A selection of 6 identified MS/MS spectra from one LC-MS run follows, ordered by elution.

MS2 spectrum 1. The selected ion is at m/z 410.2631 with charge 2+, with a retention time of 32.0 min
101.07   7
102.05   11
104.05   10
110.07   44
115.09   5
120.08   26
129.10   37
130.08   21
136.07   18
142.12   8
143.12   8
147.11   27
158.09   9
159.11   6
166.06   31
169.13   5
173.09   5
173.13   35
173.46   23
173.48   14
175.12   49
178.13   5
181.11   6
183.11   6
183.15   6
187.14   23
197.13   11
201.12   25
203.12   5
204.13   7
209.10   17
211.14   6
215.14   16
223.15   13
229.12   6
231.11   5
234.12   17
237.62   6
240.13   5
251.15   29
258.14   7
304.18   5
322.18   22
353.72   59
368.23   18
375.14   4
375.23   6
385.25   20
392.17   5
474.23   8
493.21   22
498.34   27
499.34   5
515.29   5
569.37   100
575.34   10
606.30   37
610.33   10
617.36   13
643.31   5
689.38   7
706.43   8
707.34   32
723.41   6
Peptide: IHAIPLR - 0.99
Molecular formula: C38H66N12O8 | Matched intensity: 38% | Precursor neutral mass: 818.512 Da | Order not fixed by the main ion series: P5-L6
What each peak is: 175.12 y1, 385.25 y3, 498.34 y4, 569.37 y5, 706.43 y6, 353.72 y6++, 251.15 b2, 322.18 b3, 158.09 y1-NH3, 368.23 y3-NH3, 304.18 b3-H2O, 223.15 a2, 110.07 immonium H
Likely also present: ITLTC(+57.02)GR (2+, m/z 410.72): 215.14 b2, 392.17 y3, 493.21 y4, 606.30 y5, 707.34 y6

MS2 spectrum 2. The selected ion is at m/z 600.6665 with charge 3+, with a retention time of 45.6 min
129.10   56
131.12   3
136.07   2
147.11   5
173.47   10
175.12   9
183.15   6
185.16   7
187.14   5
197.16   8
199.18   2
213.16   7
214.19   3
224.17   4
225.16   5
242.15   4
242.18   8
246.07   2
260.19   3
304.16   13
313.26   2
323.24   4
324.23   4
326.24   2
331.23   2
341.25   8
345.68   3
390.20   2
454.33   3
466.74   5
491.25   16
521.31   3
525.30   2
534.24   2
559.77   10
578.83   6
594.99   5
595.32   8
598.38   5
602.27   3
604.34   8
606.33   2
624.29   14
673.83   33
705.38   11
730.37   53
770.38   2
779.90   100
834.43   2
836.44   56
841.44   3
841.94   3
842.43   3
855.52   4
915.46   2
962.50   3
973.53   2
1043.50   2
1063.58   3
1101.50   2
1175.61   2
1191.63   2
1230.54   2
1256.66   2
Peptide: KLVIVEGELERTEER - 0.99
Molecular formula: C77H134N22O27 | Matched intensity: 65% | Precursor neutral mass: 1798.978 Da | Order not fixed by the main ion series: G7-E8, L9-E10, T12-E13
What each peak is: 175.12 y1, 304.16 y2, 534.24 y4, 345.68 y5++, 466.74 y7++, 559.77 y9++, 624.29 y10++, 673.83 y11++, 730.37 y12++, 779.90 y13++, 836.44 y14++, 242.18 b2, 341.25 b3, 454.33 b4, 1043.50 y8-H2O, 1101.50 y9-NH3, 1230.54 y10-NH3, 224.17 b2-H2O, 225.16 b2-NH3, 323.24 b3-H2O, 324.23 b3-NH3, 214.19 a2, 313.26 a3, 594.99 precursor-NH3+++, 185.16 int(LV-CO), 213.16 int(LV), 326.24 int(LVI), 595.32 precursor-NH3+++ M+1
Likely also present: LQLNHQTGSLTITNTR (3+, m/z 599.66): 242.15 b2, 390.20 y3, 491.25 y4, 604.34 y5, 606.33 b5, 705.38 y6, 1191.63 y11

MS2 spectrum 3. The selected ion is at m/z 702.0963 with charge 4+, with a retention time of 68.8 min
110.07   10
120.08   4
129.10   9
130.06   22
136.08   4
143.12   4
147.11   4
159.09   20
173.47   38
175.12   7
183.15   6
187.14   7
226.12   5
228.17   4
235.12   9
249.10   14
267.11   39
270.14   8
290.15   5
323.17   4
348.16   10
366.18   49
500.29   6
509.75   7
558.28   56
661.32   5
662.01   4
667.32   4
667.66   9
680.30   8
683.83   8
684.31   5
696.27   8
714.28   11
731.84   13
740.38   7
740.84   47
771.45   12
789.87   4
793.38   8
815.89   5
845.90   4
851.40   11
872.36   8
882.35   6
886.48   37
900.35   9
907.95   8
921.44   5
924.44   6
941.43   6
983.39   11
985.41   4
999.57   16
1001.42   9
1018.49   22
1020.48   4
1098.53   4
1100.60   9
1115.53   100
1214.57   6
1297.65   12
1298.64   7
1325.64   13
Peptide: EHVPEDFRPTTGNPLPPQIFNEDR - 0.90
Molecular formula: C124H185N35O40 | Matched intensity: 40% | Species: Labeo rohita | Precursor neutral mass: 2804.356 Da | Order not fixed by the main ion series: E1-H2, P4-G12, P14-L15, F20-E22
What each peak is: 175.12 y1, 290.15 y2, 680.30 y5, 793.38 y6, 921.44 y7, 1018.49 y8, 509.75 y8++, 558.28 y9++, 267.11 b2, 366.18 b3, 683.83 b12++, 740.84 b13++, 845.90 b15++, 249.10 b2-H2O, 348.16 b3-H2O, 731.84 b13-H2O++, 226.12 int(PQ), 323.17 int(PPQ), 110.07 immonium H, 120.08 immonium F

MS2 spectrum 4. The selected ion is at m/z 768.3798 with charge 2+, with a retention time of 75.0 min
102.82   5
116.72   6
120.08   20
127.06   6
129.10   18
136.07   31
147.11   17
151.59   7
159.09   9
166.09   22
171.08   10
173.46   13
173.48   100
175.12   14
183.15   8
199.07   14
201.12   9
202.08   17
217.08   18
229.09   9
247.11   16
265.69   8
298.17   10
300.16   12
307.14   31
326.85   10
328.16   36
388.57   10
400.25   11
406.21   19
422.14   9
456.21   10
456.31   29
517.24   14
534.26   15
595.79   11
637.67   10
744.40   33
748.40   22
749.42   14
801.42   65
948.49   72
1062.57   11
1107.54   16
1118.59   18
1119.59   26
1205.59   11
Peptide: DTNSGLFGPIQVC(+57.02)K - 0.99
Molecular formula: C66H106N18O22S | Matched intensity: 39% | Precursor neutral mass: 1534.745 Da | Order not fixed by the main ion series: D1-T2, N3-S4, G5-L6, P9-I10
What each peak is: 147.11 y1, 307.14 y2, 406.21 y3, 534.26 y4, 744.40 y6, 801.42 y7, 948.49 y8, 1118.59 y10, 217.08 b2, 129.10 y1-H2O, 517.24 y4-NH3, 199.07 b2-H2O, 120.08 immonium F

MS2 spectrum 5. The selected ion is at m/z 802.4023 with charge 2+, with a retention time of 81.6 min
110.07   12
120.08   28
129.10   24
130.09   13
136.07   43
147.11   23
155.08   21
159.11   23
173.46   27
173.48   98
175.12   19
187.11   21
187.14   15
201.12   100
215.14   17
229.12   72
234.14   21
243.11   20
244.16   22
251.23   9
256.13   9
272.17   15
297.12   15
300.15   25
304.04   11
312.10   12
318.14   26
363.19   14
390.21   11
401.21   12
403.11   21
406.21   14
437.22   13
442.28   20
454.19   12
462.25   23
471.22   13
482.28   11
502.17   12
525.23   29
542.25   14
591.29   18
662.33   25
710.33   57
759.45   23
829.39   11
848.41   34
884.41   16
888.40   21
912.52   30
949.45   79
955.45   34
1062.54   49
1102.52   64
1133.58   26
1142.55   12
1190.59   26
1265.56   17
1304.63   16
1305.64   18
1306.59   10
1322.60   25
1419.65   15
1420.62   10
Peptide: DLANGAITWAEVESK - 0.99
Molecular formula: C70H110N18O25 | Matched intensity: 46% | Precursor neutral mass: 1602.790 Da | Order not fixed by the main ion series: D1-L2
What each peak is: 147.11 y1, 234.14 y2, 363.19 y3, 462.25 y4, 591.29 y5, 662.33 y6, 848.41 y7, 949.45 y8, 1062.54 y9, 1133.58 y10, 1190.59 y11, 1304.63 y12, 229.12 b2, 300.15 b3, 471.22 b5, 542.25 b6, 1142.55 b11, 129.10 y1-H2O, 130.09 y1-NH3, 454.19 b5-NH3, 525.23 b6-NH3, 201.12 a2, 187.14 int(IT-CO), 215.14 int(IT), 243.11 int(ANG), 1305.64 y12 M+1
Likely also present: SVPGYFADSLYGAMK (2+, m/z 803.39): 187.11 b2, 406.21 y4, 884.41 y8, 955.45 y9, 1102.52 y10, 1322.60 y12, 1419.65 y13

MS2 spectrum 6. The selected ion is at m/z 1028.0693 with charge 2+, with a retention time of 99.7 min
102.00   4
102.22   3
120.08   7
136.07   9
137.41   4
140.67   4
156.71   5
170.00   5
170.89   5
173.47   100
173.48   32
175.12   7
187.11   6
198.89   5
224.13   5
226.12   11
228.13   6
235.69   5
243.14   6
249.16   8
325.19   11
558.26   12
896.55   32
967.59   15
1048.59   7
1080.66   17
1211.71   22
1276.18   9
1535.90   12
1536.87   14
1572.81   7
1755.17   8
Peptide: IYQDPQVMLAPLVDIALR - 0.90
Molecular formula: C94H155N23O26S | Matched intensity: 33% | Precursor neutral mass: 2054.124 Da | Order not fixed by the main ion series: I1-D4, P5-V7, P11-L17
What each peak is: 175.12 y1, 896.55 y8, 967.59 y9, 1080.66 y10, 1211.71 y11, 1535.90 y14, 249.16 a2, 325.19 int(PQV), 136.07 immonium Y

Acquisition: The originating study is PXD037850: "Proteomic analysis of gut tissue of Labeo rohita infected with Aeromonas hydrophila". Organism of origin: Labeo rohita. Sample details: material: intestine tissue; treatment: vehicle (PBS injection); time: 48 hours post infection. Digested with trypsin. Instrument and fragmentation method: Orbitrap Fusion, HCD.